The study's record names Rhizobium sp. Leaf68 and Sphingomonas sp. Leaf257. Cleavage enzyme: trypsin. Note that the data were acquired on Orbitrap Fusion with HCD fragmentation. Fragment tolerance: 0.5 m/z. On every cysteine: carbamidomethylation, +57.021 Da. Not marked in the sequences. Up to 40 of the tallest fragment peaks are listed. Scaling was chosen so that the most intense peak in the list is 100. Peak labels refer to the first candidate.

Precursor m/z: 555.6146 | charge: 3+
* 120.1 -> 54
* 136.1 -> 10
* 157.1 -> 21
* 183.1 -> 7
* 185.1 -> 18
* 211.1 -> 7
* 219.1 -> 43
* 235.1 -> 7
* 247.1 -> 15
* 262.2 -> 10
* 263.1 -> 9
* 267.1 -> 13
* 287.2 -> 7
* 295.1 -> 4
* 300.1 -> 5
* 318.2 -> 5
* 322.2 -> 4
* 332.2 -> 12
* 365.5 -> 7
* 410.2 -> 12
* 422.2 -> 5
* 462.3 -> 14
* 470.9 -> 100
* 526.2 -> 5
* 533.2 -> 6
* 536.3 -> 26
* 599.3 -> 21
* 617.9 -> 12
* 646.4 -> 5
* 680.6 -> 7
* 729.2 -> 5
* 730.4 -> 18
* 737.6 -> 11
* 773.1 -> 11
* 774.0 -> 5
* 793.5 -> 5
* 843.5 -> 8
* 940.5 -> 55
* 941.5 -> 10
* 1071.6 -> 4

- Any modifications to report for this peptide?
  Nope.

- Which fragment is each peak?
  262.2: y2
462.3: y4
599.3: y5
300.1: y5++
730.4: y6
843.5: y7
422.2: y7++
940.5: y8
470.9: y8++
1071.6: y9
536.3: y9++
617.9: y10++
185.1: b2
332.2: b3
157.1: a2 or y1-H2O
120.1: imm. F
136.1: imm. Y
941.5: y8 M+1

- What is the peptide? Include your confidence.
  LAFVYMPLMHAESR [confident]

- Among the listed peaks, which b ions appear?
  b2 and b3.

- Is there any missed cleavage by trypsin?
  Zero.